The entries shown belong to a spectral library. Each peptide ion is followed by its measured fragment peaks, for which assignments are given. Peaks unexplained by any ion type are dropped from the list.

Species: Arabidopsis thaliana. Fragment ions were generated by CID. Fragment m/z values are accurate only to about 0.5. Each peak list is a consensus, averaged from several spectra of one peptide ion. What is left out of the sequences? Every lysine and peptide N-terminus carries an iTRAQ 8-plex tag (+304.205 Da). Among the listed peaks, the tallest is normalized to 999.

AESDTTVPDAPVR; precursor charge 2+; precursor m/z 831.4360
376.21 115 b1
442.28 999 y4
443.38 146 y4 M+1
505.41 138 b2
654.31 349 y6
655.35 79 y6 M+1
707.45 369 b4
708.48 63 b4 M+1
753.48 77 y7
822.34 84 parent-H2O++
891.50 70 b6-H2O
909.45 96 b6
955.53 334 y9
956.62 146 y9 M+1
990.42 296 b7-H2O
991.49 104 b7-H2O M+1
1008.61 273 b7
1009.61 105 b7 M+1
1157.62 170 y11
1158.58 100 y11 M+1
1220.61 723 b9
1221.56 292 b9 M+1
1286.60 95 y12
Assignment confidence: confident

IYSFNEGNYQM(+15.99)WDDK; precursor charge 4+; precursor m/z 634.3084
418.34 356 b1
451.46 806 y1
566.43 495 y2
581.35 244 b2
615.27 632 b8++
653.58 271 y7++
681.42 294 y3
739.01 999 y9++
760.91 319 b10++
834.71 332 b11++
860.40 315 y11++
867.45 230 y4
Assignment confidence: confident